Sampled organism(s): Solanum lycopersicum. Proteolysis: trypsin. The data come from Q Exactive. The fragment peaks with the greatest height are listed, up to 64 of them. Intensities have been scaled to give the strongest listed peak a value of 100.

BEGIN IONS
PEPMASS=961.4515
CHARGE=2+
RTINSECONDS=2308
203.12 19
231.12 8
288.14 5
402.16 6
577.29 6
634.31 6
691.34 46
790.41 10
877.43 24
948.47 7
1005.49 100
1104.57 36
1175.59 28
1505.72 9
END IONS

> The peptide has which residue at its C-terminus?
Lysine [K].

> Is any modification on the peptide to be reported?
Modifications to report: none.

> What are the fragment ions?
{"y6+": 577.29, "y7+ +G": 634.31, "y8+ +G": 691.34, "y9+ +V": 790.41, "y10+ +S": 877.43, "y11+ +A": 948.47, "y12+ +G": 1005.49, "y13+ +V": 1104.57, "y14+ +A": 1175.59, "y17+ +SNE": 1505.72, "b2+ +MV": 231.12, "b3+ +G": 288.14, "a2+": 203.12, "internal SNEA": 402.16}

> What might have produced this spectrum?
MVGESNEAVGASVGGGTSGQK
Probability: 99%

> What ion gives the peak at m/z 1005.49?
The ion observed at m/z 1005.49 is y12+. It represents the last 12 residues (GASVGGGTSGQK), charge 1+.